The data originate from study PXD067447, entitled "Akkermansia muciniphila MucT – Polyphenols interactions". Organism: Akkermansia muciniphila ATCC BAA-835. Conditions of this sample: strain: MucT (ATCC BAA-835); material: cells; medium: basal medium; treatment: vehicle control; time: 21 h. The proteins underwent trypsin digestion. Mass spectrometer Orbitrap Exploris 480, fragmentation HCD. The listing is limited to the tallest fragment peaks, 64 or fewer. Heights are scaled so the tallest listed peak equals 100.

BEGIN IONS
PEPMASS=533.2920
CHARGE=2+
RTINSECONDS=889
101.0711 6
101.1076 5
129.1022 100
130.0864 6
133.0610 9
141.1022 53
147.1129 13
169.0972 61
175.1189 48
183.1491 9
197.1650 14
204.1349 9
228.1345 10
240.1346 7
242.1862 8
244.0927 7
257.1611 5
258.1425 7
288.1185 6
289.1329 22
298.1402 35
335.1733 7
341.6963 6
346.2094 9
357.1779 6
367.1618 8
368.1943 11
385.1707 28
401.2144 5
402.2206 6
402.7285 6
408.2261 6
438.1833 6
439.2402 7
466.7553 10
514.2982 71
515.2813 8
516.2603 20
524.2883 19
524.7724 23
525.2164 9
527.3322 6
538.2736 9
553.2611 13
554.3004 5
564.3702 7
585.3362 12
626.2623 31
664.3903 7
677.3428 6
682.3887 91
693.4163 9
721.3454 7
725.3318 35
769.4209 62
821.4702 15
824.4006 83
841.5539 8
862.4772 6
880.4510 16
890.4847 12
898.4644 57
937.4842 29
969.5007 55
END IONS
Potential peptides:
* KIVVTSCMGK [secure, 99%]
PTMs: none
Cleavages seen: 9 of 9
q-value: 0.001
Species: Akkermansia muciniphila
Measured neutral mass: 1064.569 Da
Termini: one end was not made by the enzyme
Peak identities:
mz,ion
101.11,a(1)
129.10,y(1)-18
130.09,y(1)-17
147.11,y(1)
204.13,y(2)
242.19,b(2)
335.17,y(3)
438.18,y(4)
524.29,prec-18(2+)
525.22,y(5)
626.26,y(6)
725.33,y(7)
824.40,y(8)
937.48,y(9)